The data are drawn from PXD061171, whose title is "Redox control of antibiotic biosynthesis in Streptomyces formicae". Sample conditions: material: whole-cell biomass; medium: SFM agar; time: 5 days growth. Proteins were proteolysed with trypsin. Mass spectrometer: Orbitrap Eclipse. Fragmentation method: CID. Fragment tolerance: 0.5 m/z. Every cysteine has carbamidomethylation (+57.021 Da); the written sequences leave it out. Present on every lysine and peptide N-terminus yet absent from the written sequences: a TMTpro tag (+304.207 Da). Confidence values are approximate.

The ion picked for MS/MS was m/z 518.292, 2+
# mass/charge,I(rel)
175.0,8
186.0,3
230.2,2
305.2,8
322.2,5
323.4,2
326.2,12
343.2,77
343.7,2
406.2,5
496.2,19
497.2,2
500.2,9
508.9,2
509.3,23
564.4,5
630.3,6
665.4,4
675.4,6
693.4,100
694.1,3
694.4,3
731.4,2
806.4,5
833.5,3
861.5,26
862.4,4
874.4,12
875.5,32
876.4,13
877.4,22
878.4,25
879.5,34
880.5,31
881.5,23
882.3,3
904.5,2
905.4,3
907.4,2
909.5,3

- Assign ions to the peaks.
  y1 +R (175.0), y3 +PA (343.2), y6 +GTE (630.3), b1 +T (406.2), b3 +GT (564.4), b4 +E (693.4), b6 +PA (861.5), y3-NH3 (326.2), b4-H2O (675.4), a4 (665.4), a6 (833.5), precursor-H2O^2+ (509.3), b6 iso1 (862.4)

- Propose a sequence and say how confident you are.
  TGTEPAR (prob. 95%)

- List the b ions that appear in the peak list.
  b1, b3, b4 and b6.

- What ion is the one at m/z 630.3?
  The annotation at m/z 630.3 is y6, which stands for the last 6 residues (GTEPAR), charge 1+.

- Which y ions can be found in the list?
  y1, y3 and y6.